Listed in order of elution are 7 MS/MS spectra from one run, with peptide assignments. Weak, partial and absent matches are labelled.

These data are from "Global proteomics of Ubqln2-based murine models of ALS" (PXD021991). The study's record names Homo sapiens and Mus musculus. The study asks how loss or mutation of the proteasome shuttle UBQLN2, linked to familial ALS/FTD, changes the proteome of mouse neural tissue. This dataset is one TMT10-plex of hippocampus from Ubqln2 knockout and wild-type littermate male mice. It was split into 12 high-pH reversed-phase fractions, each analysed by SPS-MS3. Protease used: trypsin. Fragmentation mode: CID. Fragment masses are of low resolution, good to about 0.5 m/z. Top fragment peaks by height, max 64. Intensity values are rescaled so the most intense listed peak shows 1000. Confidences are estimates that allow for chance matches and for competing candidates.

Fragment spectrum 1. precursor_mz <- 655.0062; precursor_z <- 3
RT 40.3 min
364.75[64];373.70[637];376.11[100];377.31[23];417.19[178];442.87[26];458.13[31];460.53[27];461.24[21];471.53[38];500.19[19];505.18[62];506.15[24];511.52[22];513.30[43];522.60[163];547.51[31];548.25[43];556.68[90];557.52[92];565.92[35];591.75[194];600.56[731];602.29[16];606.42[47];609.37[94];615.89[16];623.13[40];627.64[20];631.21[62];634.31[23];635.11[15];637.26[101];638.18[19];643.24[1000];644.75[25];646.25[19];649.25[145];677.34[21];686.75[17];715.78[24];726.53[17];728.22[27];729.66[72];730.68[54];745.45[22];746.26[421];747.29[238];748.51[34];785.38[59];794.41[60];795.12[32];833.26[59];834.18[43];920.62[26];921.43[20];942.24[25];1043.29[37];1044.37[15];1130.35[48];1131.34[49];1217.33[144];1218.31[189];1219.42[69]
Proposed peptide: [+229.1629]-EVSGPNETSSPGSEK[+229.1629] (0.99)
Calculated monoisotopic mass: 1961.9948 Da
Protein's organism: Mus musculus
Peak identities:
y5 2+ 373.70
y1 376.11
y1 M+1 377.31
y6 2+ 417.19
b2 458.13
y7 2+ 460.53
y2 505.18
y2 M+1 506.15
b8 2+ 522.60
b9-H2O 2+ 556.68
b10-H2O 2+ 600.56
b4 602.29
b10 2+ 609.37
y4-H2O 631.21
y4 649.25
b13 2+ 729.66
y5 746.26
y5 M+1 747.29
y6 833.26
b7 942.24
b8 1043.29
b8 M+1 1044.37
b9 1130.35
b10 1217.33

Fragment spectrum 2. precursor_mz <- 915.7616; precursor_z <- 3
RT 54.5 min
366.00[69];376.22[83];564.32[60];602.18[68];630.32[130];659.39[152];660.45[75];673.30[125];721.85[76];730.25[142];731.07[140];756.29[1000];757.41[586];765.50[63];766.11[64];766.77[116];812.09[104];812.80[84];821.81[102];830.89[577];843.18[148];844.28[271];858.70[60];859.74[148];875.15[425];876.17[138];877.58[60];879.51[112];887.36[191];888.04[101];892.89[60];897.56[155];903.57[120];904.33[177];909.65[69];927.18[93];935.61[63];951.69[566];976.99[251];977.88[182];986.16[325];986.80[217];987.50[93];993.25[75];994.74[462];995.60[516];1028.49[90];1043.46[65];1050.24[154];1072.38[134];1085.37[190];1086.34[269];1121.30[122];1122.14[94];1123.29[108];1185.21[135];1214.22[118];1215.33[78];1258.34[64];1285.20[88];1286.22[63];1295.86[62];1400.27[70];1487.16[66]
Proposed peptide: [+229.1629]-C[+57.0215]SSPVDMDHSNAEGGQSPGPEK[+229.1629] as its M+1 isotope (0.98)
Calculated monoisotopic mass: 2743.2583 Da
Protein's organism: Mus musculus
Peak identities:
y1 376.22
b3 564.32
y3 602.18
y4 659.39
y4 M+1 660.45
b10 2+ 673.30
b11 2+ 730.25
y5 756.29
y5 M+1 757.41
b12 2+ 766.11
y14 2+ 812.09
b13-NH3 2+ or b13-H2O 2+ 821.81
y6 843.18
b14 2+ 858.70
b6 875.15
b6 M+1 876.17
b15 2+ 887.36
y16 2+ 935.61
b16 2+ 951.69
b17-H2O 2+ or b17-NH3 2+ 986.16
y17 2+ 993.25
b17 2+ 994.74
y8 1028.49
b18 2+ 1043.46
b19 2+ 1072.38
y9 1085.37
b8 1121.30
b8 M+1 1122.14
b21 2+ 1185.21
y10 1214.22
y10 M+1 1215.33
b9 1258.34

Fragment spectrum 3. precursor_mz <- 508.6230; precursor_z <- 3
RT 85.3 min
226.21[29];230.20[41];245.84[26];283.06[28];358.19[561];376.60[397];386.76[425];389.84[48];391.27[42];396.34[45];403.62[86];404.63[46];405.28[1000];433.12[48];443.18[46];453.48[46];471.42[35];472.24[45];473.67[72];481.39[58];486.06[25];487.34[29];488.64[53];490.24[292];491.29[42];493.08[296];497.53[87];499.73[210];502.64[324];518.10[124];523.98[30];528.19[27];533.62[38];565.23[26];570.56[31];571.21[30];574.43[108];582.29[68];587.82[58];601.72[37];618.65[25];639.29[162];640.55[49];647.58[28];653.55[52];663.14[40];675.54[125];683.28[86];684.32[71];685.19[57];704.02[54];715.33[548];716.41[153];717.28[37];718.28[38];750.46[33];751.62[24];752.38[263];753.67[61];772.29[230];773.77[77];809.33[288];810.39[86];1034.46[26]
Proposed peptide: [+229.1629]-SPPAGLGPQPAFR (0.99)
Calculated monoisotopic mass: 1522.8459 Da
Protein's organism: Mus musculus
Peak identities:
y6 2+ 358.19
b6 2+ 376.60
y7 2+ 386.76
b7 2+ 405.28
y8 2+ 443.18
y4 490.24
y4 M+1 491.29
precursor-H2O 3+ 502.64
b9 2+ 518.10
b4 582.29
b5 639.29
b12 2+ 675.54
y6 715.33
y6 M+1 716.41
b6 752.38
y7 772.29
b7 809.33
b7 M+1 810.39
b9 1034.46

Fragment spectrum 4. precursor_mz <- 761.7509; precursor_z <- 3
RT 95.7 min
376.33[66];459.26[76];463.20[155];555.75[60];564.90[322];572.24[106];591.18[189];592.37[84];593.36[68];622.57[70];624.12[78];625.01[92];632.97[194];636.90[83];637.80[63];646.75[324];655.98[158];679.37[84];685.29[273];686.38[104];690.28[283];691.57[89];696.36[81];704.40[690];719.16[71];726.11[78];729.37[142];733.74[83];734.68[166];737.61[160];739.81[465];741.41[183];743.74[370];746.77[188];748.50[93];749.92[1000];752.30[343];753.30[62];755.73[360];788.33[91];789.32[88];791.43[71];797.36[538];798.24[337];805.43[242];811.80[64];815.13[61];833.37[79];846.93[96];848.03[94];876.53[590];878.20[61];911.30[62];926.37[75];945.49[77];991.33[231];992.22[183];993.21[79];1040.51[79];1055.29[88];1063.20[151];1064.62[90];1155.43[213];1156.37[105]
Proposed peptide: [+229.1629]-SAALLLQNDHN[+0.9840]ADVQSK[+229.1629] (0.99)
Calculated monoisotopic mass: 2282.2272 Da
Peak identities:
y1 376.33
b3 459.26
y2 463.20
y8-H2O 2+ 555.75
y8 2+ 564.90
b4 572.24
y3 591.18
y3 M+1 592.37
b10 2+ 646.75
y10 2+ 679.37
b5 685.29
b5 M+1 686.38
y4 690.28
b11 2+ 704.40
b12 2+ 739.81
y11 2+ 743.74
precursor-H2O 3+ 755.73
y5-NH3 or b13-H2O 2+ 788.33
b13 2+ 797.36
y5 805.43
b14 2+ 846.93
y6 876.53
b7 926.37
b16-H2O 2+ 945.49
y7 991.33
y7 M+1 992.22
b8 1040.51
b9 1155.43
b9 M+1 1156.37

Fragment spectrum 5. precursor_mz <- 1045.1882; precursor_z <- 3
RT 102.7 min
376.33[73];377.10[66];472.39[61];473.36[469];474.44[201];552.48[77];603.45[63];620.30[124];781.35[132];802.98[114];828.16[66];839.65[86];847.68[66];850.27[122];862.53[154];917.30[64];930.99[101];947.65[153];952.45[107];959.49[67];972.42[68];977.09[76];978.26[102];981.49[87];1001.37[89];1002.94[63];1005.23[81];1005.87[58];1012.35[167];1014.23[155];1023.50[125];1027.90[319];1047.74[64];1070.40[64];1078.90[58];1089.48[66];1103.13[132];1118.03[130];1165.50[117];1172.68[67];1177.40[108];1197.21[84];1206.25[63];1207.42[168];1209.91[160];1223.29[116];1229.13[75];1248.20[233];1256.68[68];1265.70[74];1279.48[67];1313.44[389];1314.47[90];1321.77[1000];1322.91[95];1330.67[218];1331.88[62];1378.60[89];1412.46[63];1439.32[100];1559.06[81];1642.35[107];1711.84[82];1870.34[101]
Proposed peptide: [+229.1629]-ELDSQQQNGPIDAENSQAQETFPK[+229.1629] as its M+1 isotope (0.80) or [+229.1629]-ELDSQQQN[+0.9840]GPIDAENSQAQETFPK[+229.1629] (0.05)
The 1 Da shift has two readings: isotope or deamidation.
Protein's organism: Mus musculus
Peak identities for the first candidate:
y1 376.33
b2 472.39
y2 473.36
y2 M+1 474.44
y3 620.30
y12-NH3 2+ or y12-H2O 2+ 781.35
y13 2+ 847.68
y5 850.27
y15 2+ 952.45
y6 or b16 2+ 978.26
y16 2+ 981.49
b8 1172.68
y8 1177.40
b21-H2O 2+ 1248.20
b22-H2O 2+ 1321.77
b22 2+ 1330.67
y10 1378.60

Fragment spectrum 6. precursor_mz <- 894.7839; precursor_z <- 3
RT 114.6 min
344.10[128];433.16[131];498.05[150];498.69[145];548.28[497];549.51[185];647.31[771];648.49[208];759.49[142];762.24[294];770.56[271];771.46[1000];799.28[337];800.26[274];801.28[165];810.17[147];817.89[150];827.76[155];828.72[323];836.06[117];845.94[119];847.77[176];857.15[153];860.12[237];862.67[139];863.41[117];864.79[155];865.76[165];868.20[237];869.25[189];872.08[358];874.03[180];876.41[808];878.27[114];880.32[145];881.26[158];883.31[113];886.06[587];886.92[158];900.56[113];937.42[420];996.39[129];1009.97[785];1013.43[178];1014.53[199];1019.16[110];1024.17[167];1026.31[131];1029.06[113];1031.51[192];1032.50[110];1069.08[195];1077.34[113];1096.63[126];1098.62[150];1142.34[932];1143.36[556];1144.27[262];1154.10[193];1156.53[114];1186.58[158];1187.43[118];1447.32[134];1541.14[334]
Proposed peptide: [+229.1629]-GGGEAVVTLEPC[+57.0215]EGADTYVN[+0.9840]GK[+229.1629] (0.98)
Calculated monoisotopic mass: 2681.3260 Da
Protein's organism: Mus musculus
Peak identities:
b2 344.10
y2 433.16
y3 548.28
y4 647.31
y4 M+1 648.49
b7 799.28
y5 810.17
b15 2+ 828.72
b16 2+ 886.06
b8 900.56
b17 2+ 937.42
b9 1013.43
y7 1026.31
y18 2+ 1077.34
b10 1142.34
b10 M+1 1143.36
b21 2+ 1154.10

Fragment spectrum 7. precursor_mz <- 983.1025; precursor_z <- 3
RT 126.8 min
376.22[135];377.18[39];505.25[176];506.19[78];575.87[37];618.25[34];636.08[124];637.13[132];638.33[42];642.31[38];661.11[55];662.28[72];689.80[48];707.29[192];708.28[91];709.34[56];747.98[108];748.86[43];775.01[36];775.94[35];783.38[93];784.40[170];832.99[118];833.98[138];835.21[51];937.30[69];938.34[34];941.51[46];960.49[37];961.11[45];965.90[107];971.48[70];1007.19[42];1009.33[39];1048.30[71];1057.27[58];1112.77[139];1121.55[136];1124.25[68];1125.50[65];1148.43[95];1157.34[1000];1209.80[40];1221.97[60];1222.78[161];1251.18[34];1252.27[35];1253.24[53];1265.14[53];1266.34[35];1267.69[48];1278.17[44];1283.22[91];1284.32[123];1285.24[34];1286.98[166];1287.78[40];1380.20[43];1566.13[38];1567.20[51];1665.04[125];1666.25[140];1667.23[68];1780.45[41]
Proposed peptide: [+229.1629]-N[+0.9840]ADMSEDMQQDAVDC[+57.0215]ATQAMEK[+229.1629] (0.80) or [+229.1629]-NADMSEDMQQDAVDC[+57.0215]ATQ[+0.9840]AMEK[+229.1629] (0.10)
The doubt is over which residue is modified.
Protein's organism: Homo sapiens
Peak identities for the first candidate:
y1 376.22
y1 M+1 377.18
y2 505.25
y2 M+1 506.19
y3-H2O 618.25
b4 662.28
y4 707.29
y4 M+1 708.28
y12 2+ 784.40
b8 1124.25
b20 2+ 1221.97
b21 2+ 1286.98